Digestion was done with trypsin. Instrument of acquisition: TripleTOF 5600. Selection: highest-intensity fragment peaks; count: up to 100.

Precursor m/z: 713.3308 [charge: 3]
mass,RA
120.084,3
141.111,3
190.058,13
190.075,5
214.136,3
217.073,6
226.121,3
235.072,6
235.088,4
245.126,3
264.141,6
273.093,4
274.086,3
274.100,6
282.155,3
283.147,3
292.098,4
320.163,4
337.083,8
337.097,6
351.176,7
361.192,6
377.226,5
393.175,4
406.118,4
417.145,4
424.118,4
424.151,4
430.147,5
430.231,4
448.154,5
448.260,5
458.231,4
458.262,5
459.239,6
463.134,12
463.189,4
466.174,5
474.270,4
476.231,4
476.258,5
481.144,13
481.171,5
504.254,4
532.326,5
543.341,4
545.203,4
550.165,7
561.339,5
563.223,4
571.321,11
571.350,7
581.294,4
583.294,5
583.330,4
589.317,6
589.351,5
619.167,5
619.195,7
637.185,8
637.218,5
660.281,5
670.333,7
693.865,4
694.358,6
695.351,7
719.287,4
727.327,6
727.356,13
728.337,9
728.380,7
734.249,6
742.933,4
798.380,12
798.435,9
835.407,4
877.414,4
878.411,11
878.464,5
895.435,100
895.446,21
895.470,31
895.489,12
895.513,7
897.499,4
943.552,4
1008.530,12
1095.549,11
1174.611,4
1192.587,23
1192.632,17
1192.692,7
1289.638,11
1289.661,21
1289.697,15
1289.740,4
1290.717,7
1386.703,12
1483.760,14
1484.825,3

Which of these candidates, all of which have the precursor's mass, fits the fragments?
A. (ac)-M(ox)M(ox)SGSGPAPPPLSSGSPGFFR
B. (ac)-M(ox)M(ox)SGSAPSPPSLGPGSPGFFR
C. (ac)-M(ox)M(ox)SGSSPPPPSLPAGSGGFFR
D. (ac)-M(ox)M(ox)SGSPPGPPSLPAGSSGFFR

The answer is C.

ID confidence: 99%
Explained peaks: 583.294 y5; 670.333 y6; 727.356 y7; 798.380 y8; 895.446 y9; 1008.530 y10; 1095.549 y11; 1192.632 y12; 1289.661 y13; 1386.703 y14; 693.865 y14^2+; 1483.760 y15; 190.058 b1; 337.083 b2; 424.118 b3; 481.144 b4; 877.414 y9-18; 878.411 y9-17; 1174.611 y12-18; 273.093 b2-64; 406.118 b3-18; 417.145 b4-64; 463.134 b4-18; 550.165 b5-18; 637.185 b6-18; 734.249 b7-18; 226.121 int. PAG; 274.086 int. M(ox)SG-18; 292.098 int. M(ox)SG; 120.084 immonium F; 694.358 y14^2+ iso1